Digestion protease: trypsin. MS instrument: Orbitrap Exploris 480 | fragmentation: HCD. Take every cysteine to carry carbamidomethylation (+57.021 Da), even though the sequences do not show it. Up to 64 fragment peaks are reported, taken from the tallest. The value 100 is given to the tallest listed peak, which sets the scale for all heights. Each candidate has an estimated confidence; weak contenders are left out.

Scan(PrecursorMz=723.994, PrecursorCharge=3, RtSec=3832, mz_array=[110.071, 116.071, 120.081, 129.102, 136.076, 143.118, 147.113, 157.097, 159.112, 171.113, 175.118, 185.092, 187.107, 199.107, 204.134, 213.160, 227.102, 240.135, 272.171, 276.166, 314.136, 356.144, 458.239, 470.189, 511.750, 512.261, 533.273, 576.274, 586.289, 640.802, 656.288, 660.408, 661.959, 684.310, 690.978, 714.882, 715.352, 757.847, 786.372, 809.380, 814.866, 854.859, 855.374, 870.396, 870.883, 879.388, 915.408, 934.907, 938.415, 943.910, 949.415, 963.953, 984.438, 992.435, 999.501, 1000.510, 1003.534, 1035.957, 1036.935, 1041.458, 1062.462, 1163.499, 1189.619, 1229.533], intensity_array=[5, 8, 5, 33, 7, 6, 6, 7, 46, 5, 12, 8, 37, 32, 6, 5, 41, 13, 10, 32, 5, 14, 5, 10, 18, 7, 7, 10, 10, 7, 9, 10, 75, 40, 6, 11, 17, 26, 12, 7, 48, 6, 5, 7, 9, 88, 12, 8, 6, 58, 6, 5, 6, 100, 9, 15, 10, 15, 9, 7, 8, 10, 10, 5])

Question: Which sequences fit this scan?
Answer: VSPEENFSEEGRFEGAETR (0.99)

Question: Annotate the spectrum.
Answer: y(1) = 175.118, y(2) = 276.166, y(5) = 533.273, y(7) = 809.380, y(9)^2 = 511.750, y(10)^2 = 576.274, y(11)^2 = 640.802, y(12)^2 = 684.310, y(13)^2 = 757.847, y(14)^2 = 814.866, y(15)^2 = 879.388, y(16)^2 = 943.910, y(17)^2 = 992.435, y(17)^3 = 661.959, y(18)^2 = 1035.957, b(2) = 187.107, b(6) = 656.288, y(4)-18 = 458.239, y(15)-17^2 = 870.883, y(16)-18^2 = 934.907, a(2) = 159.112, internal SP-28 = 157.097, internal SP = 185.092, internal PE-28 = 199.107, internal PE = 227.102, internal SPE = 314.136, internal PEE = 356.144, internal PEEN = 470.189, Imm-F = 120.081